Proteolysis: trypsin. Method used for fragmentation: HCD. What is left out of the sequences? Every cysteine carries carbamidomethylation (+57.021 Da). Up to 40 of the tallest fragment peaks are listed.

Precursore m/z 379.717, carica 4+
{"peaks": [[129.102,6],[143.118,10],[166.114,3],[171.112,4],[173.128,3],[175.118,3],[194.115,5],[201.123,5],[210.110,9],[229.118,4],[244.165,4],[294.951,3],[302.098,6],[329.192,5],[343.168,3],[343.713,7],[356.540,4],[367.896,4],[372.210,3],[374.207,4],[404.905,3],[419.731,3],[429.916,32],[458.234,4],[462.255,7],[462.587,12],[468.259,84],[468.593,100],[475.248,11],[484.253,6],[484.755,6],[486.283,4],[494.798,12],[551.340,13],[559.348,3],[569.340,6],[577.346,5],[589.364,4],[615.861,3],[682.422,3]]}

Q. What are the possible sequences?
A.
1) IDGELKITSVERR, 0.99

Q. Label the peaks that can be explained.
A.
y2^2+	166.114
y1	175.118
a2	201.123
b2	229.118
internal-DGE	302.098
y9^3+	367.896
y6^2+	374.207
y11^3+	429.916
y12^3+	468.259
y12^3+ iso1	468.593
y8-NH3^2+	486.283
y8^2+	494.798
y9^2+	551.340
y10^2+	615.861

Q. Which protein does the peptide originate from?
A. Proto-oncogene vav (VAV1, P15498), residues 405 to 417.